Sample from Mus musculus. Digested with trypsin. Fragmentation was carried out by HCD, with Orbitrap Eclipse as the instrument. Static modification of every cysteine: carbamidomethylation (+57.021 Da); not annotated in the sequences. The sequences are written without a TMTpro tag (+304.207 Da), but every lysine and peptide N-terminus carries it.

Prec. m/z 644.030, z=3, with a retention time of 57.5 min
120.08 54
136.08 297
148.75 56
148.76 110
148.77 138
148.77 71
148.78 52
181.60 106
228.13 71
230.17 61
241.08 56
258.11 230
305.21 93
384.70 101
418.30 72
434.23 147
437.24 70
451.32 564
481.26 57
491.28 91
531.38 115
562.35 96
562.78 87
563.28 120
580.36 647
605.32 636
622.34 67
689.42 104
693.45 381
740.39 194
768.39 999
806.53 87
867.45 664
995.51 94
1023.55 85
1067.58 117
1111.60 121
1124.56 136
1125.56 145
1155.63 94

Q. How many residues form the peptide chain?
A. Length: 11 residues.

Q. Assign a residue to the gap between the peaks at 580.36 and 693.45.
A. Delta = 113.09; match: leucine or isoleucine (L/I) (residue mass 113.08).

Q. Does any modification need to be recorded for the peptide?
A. None.

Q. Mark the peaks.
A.
| m/z | ion |
|---|---|
| 451.32 | y1 |
| 580.36 | y2 |
| 693.45 | y3 |
| 806.53 | y4 |
| 491.28 | b2 |
| 605.32 | b3 |
| 768.39 | b4 |
| 867.45 | b5 |
| 995.51 | b6 |
| 1124.56 | b7 |
| 562.35 | y2-H2O |
| 740.39 | a4 |
| 228.13 | int VQ |
| 258.11 | int QE |
| 136.08 | Y immonium |
| 305.21 | whole tag |
| 1125.56 | b7 isotope |

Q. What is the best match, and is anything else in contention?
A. GENYVQELLEK
Chance of being right: 99%
Also possible: none found

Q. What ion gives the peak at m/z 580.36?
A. m/z: 580.36 | Ion: y2 | Description: the last 2 residues (EK), charge 1+

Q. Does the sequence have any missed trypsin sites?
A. Count: 0.

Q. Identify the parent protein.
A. Pyridoxal phosphate homeostasis protein (Plpbp, Q9Z2Y8), residues 66 to 76.